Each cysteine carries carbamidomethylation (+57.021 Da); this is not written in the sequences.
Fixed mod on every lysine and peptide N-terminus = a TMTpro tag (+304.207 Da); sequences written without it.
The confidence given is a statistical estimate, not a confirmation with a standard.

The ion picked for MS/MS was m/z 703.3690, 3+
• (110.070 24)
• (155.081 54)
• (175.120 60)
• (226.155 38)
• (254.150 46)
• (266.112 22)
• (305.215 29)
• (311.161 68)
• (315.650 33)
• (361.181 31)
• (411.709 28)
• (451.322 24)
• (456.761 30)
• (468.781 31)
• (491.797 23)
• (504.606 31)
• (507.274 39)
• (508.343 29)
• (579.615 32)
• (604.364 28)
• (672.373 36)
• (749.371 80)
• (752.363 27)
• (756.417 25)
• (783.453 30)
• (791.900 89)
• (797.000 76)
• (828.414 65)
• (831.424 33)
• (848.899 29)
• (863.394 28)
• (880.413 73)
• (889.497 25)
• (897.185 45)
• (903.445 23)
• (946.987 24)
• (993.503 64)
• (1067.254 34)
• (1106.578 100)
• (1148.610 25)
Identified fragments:
- 175.120: y1
- 254.150: PGV internal
- 305.215: intact tag
- 361.181: y3
- 507.274: b2
- 749.371: b4
- 752.363: y6
- 828.414: b5-H2O
- 863.394: y7-NH3
- 880.413: y7
- 903.445: b6
- 993.503: y8
- 1106.578: y9
Best candidate: SDNQPGVLIQVYEGER
Chance of being right: 0.99
Modifications: only the fixed ones; Monoisotopic mass: 2107.0870 Da; Explained intensity: 41%; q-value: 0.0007; Termini: one end was not made by the enzyme; Order not fixed by the main ion series: S1-D2, N3-Q4, P5-G6, V11-E13, G14-E15

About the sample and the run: This one is from Homo sapiens. Post-mortem spinal cord tissue from C9orf72 ALS patients treated with the antisense oligonucleotide BIIB078, untreated C9orf72 ALS cases and controls was profiled by global proteomics to assess target engagement and proteome changes. Samples were TMT-multiplexed in two batches, each fractionated offline by high-pH reversed-phase chromatography. Sample details: run type: fraction series; material: spinal cord tissue; extract: high-pH reversed-phase peptide fraction; fraction: 60. The digestion used trypsin. Spectra were recorded on Orbitrap Astral using HCD fragmentation.